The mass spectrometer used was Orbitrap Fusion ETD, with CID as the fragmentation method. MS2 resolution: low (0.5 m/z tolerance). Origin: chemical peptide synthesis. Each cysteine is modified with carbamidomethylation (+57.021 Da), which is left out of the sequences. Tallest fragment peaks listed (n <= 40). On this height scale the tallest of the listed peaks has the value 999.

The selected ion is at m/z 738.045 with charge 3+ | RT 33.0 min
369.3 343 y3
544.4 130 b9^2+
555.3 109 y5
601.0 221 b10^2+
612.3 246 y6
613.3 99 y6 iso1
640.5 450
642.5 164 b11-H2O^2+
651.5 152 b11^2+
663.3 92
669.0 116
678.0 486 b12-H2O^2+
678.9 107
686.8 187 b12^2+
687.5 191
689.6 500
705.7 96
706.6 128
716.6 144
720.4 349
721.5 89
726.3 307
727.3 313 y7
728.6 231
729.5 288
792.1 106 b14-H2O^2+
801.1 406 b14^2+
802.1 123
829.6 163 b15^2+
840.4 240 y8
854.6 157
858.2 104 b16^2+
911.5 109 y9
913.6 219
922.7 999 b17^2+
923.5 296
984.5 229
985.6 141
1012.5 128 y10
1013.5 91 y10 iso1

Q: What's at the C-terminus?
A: Arginine (R).

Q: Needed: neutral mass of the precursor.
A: 2211.113 Da, calculated as (m/z − 1.00728) × 3.

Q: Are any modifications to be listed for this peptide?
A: No reportable modification.

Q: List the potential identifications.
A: EQQNHHTLVLTALDGGEPPR - confident, 99%

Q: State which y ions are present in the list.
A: y3, y5, y6, y7, y8, y9 and y10.